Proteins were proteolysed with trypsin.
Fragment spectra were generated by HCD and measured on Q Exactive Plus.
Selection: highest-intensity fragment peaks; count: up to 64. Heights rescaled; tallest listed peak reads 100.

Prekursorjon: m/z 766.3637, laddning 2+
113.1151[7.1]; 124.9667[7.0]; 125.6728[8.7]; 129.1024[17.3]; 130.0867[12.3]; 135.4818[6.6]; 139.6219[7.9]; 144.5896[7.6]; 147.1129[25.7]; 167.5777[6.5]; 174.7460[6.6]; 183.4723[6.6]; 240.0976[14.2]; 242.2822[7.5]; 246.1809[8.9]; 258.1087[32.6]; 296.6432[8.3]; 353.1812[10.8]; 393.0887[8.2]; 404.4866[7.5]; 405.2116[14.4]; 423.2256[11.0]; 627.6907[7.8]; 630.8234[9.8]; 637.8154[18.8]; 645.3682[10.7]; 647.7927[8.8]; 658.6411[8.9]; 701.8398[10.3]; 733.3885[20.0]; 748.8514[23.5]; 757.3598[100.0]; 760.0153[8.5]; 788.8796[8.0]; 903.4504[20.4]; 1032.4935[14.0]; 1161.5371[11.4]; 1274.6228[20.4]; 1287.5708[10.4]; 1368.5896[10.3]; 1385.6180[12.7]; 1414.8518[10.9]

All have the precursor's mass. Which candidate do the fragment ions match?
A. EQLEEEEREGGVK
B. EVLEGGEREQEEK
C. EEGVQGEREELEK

A.

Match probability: 0.99
Explained peaks:
| m/z | ion |
|---|---|
| 129.1024 | y1-H2O |
| 130.0867 | y1-NH3 |
| 147.1129 | y1 |
| 240.0976 | b2-H2O |
| 246.1809 | y2 |
| 258.1087 | b2 |
| 353.1812 | b3-H2O |
| 637.8154 | y11²⁺ |
| 645.3682 | y6 |
| 701.8398 | y12²⁺ |
| 757.3598 | p-H2O²⁺ |
| 903.4504 | y8 |
| 1032.4935 | y9 |
| 1161.5371 | y10 |
| 1274.6228 | y11 |
| 1368.5896 | b12-NH3 |
| 1385.6180 | b12 |